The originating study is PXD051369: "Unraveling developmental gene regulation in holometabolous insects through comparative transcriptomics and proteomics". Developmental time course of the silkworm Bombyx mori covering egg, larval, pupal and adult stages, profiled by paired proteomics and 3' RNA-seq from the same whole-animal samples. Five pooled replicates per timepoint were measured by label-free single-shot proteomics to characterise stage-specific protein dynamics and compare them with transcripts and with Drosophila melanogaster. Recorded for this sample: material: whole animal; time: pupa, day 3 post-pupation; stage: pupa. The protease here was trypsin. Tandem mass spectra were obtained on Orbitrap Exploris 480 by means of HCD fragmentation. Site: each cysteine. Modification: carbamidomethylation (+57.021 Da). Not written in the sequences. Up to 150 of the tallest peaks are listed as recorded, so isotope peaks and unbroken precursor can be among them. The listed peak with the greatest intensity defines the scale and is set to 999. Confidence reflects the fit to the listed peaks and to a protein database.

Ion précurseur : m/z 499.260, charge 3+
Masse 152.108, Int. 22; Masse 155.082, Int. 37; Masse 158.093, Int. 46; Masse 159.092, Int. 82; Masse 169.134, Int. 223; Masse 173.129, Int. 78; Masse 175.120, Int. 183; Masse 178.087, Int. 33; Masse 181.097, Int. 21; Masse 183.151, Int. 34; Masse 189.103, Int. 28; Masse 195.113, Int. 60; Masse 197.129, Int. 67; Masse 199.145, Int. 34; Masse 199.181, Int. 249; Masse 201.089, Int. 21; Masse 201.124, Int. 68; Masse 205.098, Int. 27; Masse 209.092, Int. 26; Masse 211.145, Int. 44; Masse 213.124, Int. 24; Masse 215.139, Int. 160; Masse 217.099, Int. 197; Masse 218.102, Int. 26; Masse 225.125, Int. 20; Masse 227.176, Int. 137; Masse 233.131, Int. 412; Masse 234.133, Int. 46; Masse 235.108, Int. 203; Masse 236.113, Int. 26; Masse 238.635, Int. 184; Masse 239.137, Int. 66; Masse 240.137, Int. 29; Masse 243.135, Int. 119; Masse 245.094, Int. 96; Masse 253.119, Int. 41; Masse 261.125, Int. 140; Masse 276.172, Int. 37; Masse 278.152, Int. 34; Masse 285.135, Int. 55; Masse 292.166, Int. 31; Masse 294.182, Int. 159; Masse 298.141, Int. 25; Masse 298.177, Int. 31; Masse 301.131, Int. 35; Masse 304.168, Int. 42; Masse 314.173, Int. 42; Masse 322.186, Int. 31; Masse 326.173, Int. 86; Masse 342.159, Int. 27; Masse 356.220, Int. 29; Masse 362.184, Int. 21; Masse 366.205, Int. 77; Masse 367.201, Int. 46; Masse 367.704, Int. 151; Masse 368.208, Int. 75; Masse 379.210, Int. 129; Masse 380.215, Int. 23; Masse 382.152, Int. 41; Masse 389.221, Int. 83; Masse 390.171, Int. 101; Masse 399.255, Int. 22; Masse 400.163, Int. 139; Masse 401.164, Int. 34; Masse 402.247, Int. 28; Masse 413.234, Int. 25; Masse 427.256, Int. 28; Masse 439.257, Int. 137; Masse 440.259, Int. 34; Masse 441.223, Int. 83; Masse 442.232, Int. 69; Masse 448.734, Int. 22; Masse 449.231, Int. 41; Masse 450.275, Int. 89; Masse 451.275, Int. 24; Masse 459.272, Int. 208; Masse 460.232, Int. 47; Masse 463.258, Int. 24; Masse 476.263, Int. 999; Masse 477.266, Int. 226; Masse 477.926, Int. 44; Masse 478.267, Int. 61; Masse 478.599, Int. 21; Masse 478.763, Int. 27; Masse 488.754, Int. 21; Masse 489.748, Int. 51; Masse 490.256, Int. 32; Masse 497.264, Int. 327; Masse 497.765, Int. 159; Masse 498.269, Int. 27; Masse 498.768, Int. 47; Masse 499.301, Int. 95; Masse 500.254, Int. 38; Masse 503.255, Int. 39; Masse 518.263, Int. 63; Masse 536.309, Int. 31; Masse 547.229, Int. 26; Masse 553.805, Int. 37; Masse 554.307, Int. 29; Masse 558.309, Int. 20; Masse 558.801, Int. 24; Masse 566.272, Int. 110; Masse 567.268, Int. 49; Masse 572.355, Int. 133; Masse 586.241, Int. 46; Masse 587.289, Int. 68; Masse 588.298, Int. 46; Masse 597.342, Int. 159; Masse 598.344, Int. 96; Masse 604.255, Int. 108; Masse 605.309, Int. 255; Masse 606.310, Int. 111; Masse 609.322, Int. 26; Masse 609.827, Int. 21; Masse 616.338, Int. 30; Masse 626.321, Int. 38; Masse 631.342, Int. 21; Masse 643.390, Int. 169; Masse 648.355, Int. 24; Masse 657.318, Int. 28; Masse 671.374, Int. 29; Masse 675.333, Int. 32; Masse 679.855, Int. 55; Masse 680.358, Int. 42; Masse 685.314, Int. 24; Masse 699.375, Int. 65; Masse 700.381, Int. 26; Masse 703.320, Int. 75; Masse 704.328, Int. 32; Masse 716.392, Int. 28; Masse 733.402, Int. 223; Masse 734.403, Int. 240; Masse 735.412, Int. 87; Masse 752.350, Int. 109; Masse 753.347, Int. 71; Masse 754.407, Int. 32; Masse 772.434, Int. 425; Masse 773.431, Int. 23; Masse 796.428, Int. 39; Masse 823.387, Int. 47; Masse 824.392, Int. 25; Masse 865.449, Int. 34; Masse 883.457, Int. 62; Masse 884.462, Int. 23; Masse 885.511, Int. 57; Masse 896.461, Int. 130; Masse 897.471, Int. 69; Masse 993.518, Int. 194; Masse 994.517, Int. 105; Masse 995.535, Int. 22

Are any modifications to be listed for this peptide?
Yes, it bears oxidation on M1.

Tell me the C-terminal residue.
Arginine [R].

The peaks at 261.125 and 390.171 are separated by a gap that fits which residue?
The step is 129.046; glutamate (E) has residue mass 129.043 and matches it.

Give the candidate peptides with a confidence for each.
M[Oxidation]IELPYKEPGFR (confidence 0.99)

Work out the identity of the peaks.
- y4, 476.26
- a2, 233.13
- y8++, 497.26
- y5, 605.31
- y4 isotope, 477.27
- y6, 733.40
- y8, 993.52
- y4++, 238.64
- y1, 175.12
- y8++ isotope, 497.77
- b2, 261.13
- b4-CH4SO, 439.26
- y7, 896.46
- y3, 379.21
- y5 isotope, 606.31
- y8 isotope, 994.52
- b3, 390.17
- b3-CH4SO, 326.17
- int PYK, 389.22
- y7 isotope, 897.47
- b2-CH4SO, 197.13
- y4++ isotope, 239.14
- b6-CH4SO, 699.38
- int PYKE, 518.26
- y4 2nd isotope, 478.27
- a2 isotope, 234.13
- y6++, 367.20
- y1-NH3, 158.09
- parent-CH4SO+++, 477.93
- b4, 503.26
- y9++, 553.81
- b4-CH4SO isotope, 440.26
- b5-CH4SO, 536.31
- y2, 322.19
- y9++ isotope, 554.31
- y8++ 2nd isotope, 498.27
- y10-H2O++, 609.32
- b6-CH4SO isotope, 700.38
- y3 isotope, 380.22
- y7++, 448.73
- y10-H2O++ isotope, 609.83
- y3-NH3, 362.18
- y8-NH3++, 488.75
Probable co-eluting peptide: LLEALGGAVR/2 at m/z 499.81, with b2 227.18, b3 356.22, y4 402.25, b4 427.26, y5 459.27, y6 572.36, y7 643.39, y8 772.43